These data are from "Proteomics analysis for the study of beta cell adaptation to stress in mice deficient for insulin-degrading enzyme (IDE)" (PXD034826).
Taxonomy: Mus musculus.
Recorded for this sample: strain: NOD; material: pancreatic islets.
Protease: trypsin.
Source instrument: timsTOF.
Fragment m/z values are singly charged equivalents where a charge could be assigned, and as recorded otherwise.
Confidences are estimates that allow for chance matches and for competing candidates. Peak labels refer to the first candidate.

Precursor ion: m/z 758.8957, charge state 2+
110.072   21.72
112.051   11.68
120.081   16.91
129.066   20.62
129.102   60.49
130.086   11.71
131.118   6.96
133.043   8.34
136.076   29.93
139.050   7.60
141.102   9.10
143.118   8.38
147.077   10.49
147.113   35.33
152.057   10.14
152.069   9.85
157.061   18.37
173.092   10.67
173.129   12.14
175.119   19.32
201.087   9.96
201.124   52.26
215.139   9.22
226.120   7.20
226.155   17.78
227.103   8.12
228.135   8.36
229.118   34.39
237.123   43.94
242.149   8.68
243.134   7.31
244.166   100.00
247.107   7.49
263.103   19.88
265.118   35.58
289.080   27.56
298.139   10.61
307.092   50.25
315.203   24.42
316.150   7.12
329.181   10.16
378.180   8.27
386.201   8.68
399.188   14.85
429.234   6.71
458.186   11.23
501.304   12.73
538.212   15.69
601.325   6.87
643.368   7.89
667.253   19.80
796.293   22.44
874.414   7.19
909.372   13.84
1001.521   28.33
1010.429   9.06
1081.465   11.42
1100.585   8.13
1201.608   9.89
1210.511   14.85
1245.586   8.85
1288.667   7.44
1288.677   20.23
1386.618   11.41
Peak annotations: y(1) +K 147.11 | y(2) +P 244.17 | y(3) +A 315.20 | y(9) 1001.52 | y(10) +V 1100.59 | y(11)^2+ +T 601.33 | y(12) +S 1288.68 | b(2) +DL 229.12 | b(3) +S 316.15 | b(8) 874.41 | y(1)-18 129.10 | y(1)-17 130.09 | y(2)-18 226.16 | b(3)-18 298.14 | b(4)-18 399.19 | a(2) 201.12 | QSI internal 329.18
Proposed peptide: DLSTVDKDQSIAPK
Reliability: 0.99
Molecular formula: C64H109N17O25 | Calculated mass: 1515.7781 Da | Cleavages seen: 8 of 13 | Protein match: Dolichyl-diphosphooligosaccharide--protein glycosyltransferase subunit 2 (Rpn2, Q9DBG6) | Residues: 379-392 | Neutral mass: 1515.777 Da | Stretches of unproven order: D1-L2, D6-D8, Q9-I11